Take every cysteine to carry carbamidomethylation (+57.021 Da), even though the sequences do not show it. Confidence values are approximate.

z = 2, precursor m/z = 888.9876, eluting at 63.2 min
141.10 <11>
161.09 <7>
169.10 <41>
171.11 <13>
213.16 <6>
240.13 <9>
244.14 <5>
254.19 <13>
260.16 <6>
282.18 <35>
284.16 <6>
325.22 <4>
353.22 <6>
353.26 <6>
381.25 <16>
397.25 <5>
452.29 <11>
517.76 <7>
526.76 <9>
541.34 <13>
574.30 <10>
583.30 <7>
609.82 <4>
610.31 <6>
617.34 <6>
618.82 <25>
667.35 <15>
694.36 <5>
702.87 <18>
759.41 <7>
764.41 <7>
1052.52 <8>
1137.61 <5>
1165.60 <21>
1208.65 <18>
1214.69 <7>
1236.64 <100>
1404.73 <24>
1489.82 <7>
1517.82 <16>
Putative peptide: SRPYLFSNSLAPAIVAA (very strong, 99%)
Modifications: none | Formula: C82H129N21O23 | Monoisotopic mass: 1775.9570 Da | Explained intensity: 91% | Source protein: 2-amino-3-ketobutyrate coenzyme A ligase (kbl, A0A6L9JRC1) | Residues: 268-284 | Taxon: Photorhabdus laumondii | Termini: one end was not made by the enzyme
Labelled peaks: 141.10 int. AP-CO; 161.09 y2; 169.10 int. AP; 171.11 int. VA; 213.16 int. IV; 240.13 int. APA; 244.14 b2; 260.16 y3; 282.18 int. LAP; 353.22 int. LAPA; 381.25 int. PAIV; 452.29 int. PAIVA; 517.76 b9-H2O^2+; 526.76 b9^2+; 541.34 y6; 574.30 b10-H2O^2+; 583.30 b10^2+; 609.82 b11-H2O^2+; 610.31 b11-NH3^2+; 617.34 b5; 618.82 b11^2+; 667.35 b12^2+; 702.87 b13^2+; 759.41 b14^2+; 764.41 b6; 1052.52 b9; 1137.61 a10; 1165.60 b10; 1208.65 a11; 1236.64 b11; 1404.73 b13; 1489.82 a14; 1517.82 b14

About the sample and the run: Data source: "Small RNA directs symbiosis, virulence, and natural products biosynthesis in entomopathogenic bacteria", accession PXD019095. This sample is of Photorhabdus laumondii origin. Peptides were produced with trypsin as the protease. The mass spectrometer used for acquisition was Q Exactive.